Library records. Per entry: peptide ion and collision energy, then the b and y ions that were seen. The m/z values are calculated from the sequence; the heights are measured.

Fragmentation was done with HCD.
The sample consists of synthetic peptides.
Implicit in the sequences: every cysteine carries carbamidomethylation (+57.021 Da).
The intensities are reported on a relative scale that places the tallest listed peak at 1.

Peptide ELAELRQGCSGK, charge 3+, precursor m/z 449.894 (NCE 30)
147.113,0.14 [y1]
204.134,0.08 [y2]
243.134,0.05 [b2]
291.166,0.08 [y3]
396.693,0.16 [y7^2]
451.197,0.01 [y4]
453.235,0.75 [y8^2]
508.218,0.04 [y5]
517.756,0.66 [y9^2]
553.275,1.00 [y10^2]
609.817,0.05 [y11^2]
636.277,0.03 [y6]
792.378,0.01 [y7]
905.462,0.01 [y8]

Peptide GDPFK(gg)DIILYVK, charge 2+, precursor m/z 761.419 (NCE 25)
147.113,0.02 [y1]
246.181,0.03 [y2]
270.108,0.01 [b3]
409.245,0.04 [y3]
522.329,0.04 [y4]
635.413,0.02 [y5]
659.315,0.03 [b5]
675.395,1.00 [y10^2]
732.909,0.03 [y11^2]
748.497,0.01 [y6]
863.524,0.06 [y7]
887.426,0.01 [b7]
1000.510,0.02 [b8]
1105.662,0.04 [y8]
1113.594,0.02 [b9]
1252.730,0.01 [y9]
1276.657,0.02 [b10]
1375.726,0.02 [b11]

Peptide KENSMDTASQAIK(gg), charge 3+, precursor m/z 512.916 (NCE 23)
261.156,1.00 [y1]
287.171,0.03 [y4^2]
295.634,0.01 [b5^2]
330.687,0.12 [y5^2]
353.147,0.03 [b6^2]
366.206,0.03 [y6^2]
372.188,0.02 [b3]
374.240,0.48 [y2]
403.671,0.12 [b7^2]
416.730,0.02 [y7^2]
439.190,0.09 [b8^2]
445.277,0.33 [y3]
459.220,0.08 [b4]
474.243,0.04 [y8^2]
482.706,0.10 [b9^2]
546.735,0.16 [b10^2]
573.336,0.07 [y4]
582.253,0.39 [b11^2]
590.260,0.10 [b5]
638.796,0.05 [b12^2]
660.367,0.39 [y5]
705.287,0.21 [b6]
731.405,0.13 [y6]
806.335,0.25 [b7]
832.452,0.04 [y7]
877.372,0.30 [b8]
947.479,0.04 [y8]
964.404,0.08 [b9]
1092.463,0.04 [b10]
1163.500,0.17 [b11]

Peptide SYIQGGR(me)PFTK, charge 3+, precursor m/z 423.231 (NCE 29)
147.113,0.16 [y1]
248.160,0.11 [y2]
251.103,0.36 [b2]
364.187,0.02 [b3]
388.724,0.29 [y7^2]
395.229,0.02 [y3]
452.754,0.56 [y8^2]
492.282,0.17 [y4]
509.296,0.70 [y9^2]
590.827,0.04 [y10^2]
719.420,0.06 [y6]
776.441,1.00 [y7]
904.500,0.34 [y8]

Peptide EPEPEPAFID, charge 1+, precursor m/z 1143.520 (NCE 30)
227.103,0.91 [b2]
356.145,0.19 [b3]
394.197,0.08 [y3]
453.198,0.13 [b4]
562.287,1.00 [y5]
582.241,0.06 [b5]
750.330,0.07 [b7]
788.383,0.28 [y7]
897.399,0.06 [b8]
1010.483,0.06 [b9]

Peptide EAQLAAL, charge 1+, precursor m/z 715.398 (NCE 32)
132.102,0.02 [y1]
201.087,0.25 [b2]
203.139,0.12 [y2]
274.176,0.02 [y3]
329.146,1.00 [b3]
387.260,0.04 [y4]
442.230,0.37 [b4]
513.267,0.30 [b5]
515.319,0.03 [y5]
584.304,0.14 [b6]

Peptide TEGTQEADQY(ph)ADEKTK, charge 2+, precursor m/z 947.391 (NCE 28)
231.098,0.14 [b2]
248.160,0.18 [y2]
288.119,0.11 [b3]
376.255,0.14 [y3]
389.167,0.10 [b4]
505.298,0.31 [y4]
517.225,0.12 [b5]
620.325,0.15 [y5]
624.761,0.02 [y10^2]
646.268,0.20 [b6]
691.362,0.21 [y6]
717.305,0.05 [b7]
753.311,0.11 [y12^2]
803.835,0.21 [y13^2]
832.332,1.00 [b8]
896.867,0.11 [y15^2]
934.392,0.23 [y7]
960.391,0.03 [b9]
1062.450,0.28 [y8]
1177.477,0.53 [y9]
1248.514,0.72 [y10]
1377.557,0.32 [y11]
1389.484,0.04 [b12]
1505.616,0.04 [y12]
1663.685,0.08 [y14]

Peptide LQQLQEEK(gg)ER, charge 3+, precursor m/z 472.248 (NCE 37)
175.119,0.48 [y1]
242.150,0.83 [b2]
273.653,0.01 [y3^2]
304.162,0.46 [y2]
370.208,0.60 [b3]
466.725,0.02 [y6^2]
483.293,0.14 [b4]
523.267,0.02 [y7^2]
546.299,0.72 [y3]
587.297,0.01 [y8^2]
675.342,0.68 [y4]
804.385,1.00 [y5]
932.443,0.47 [y6]
1045.527,0.22 [y7]

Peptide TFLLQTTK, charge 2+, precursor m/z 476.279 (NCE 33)
147.113,0.14 [y1]
248.160,0.12 [y2]
249.123,0.52 [b2]
349.208,0.36 [y3]
362.207,0.07 [b3]
477.267,0.24 [y4]
590.351,0.57 [y5]
703.435,1.00 [y6]
850.503,0.07 [y7]

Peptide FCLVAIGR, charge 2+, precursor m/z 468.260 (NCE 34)
175.119,0.09 [y1]
232.140,0.08 [y2]
308.106,0.39 [b2]
345.224,0.09 [y3]
416.262,0.43 [y4]
421.190,0.07 [b3]
515.330,0.68 [y5]
628.414,1.00 [y6]
788.445,0.25 [y7]

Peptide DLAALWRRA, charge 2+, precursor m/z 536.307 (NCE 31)
229.118,0.17 [b2]
246.156,0.03 [y2]
300.155,0.12 [b3]
351.214,0.02 [y5^2]
371.193,0.09 [b4]
386.732,0.02 [y6^2]
413.732,0.02 [b7^2]
422.251,0.07 [y7^2]
478.793,1.00 [y8^2]
484.277,0.02 [b5]
491.783,0.09 [b8^2]
588.336,0.01 [y4]
701.421,0.02 [y5]
772.458,0.02 [y6]
826.457,0.17 [b7]
843.495,0.03 [y7]